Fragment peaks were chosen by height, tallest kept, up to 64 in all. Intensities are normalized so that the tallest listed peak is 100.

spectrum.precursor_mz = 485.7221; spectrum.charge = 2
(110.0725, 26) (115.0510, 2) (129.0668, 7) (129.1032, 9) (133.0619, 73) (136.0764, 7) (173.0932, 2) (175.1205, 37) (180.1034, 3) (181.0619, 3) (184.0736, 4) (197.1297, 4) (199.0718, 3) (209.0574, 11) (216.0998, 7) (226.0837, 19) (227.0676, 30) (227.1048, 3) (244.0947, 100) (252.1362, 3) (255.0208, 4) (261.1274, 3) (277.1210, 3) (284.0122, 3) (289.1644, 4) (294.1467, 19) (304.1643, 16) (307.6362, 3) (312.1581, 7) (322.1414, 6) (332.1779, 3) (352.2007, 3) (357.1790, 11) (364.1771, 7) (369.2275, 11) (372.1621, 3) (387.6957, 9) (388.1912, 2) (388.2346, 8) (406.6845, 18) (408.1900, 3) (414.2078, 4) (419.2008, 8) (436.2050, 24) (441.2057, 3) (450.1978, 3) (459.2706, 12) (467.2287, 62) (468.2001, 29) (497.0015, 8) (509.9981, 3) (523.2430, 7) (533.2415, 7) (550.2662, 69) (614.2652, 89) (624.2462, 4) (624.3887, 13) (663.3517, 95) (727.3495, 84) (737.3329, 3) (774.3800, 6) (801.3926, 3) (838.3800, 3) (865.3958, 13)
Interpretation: DQIM[Oxidation]YER, near certain
PTMs: oxidation on M4
Formula: C40H63N11O15S
Calculated monoisotopic mass: 969.4226 Da
Mass error: +7.3 ppm
Explained intensity: 62%
From protein: Nuclear valosin-containing protein-like (NVL, O15381)
Residues: 843-849
Residues the ladder does not order: D1-Q2
Identified fragments:
imm. Y: 136.0764
y1: 175.1205
a2: 216.0998
b2-H2O: 226.0837
b2-NH3: 227.0676
b2: 244.0947
int(IM[Oxidation]): 261.1274
y2: 304.1643
y4²⁺: 307.6362
y5-CH4SO²⁺: 332.1779
b3: 357.1790
y5²⁺: 364.1771
y6-H2O²⁺: 419.2008
y3-NH3: 450.1978
y3: 467.2287
y4-CH4SO: 550.2662
y4: 614.2652
y5-CH4SO: 663.3517
y5: 727.3495
y6-NH3: 838.3800

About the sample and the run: The biological source of the sample is Homo sapiens. Cleavage enzyme: trypsin. Fragmentation | HCD.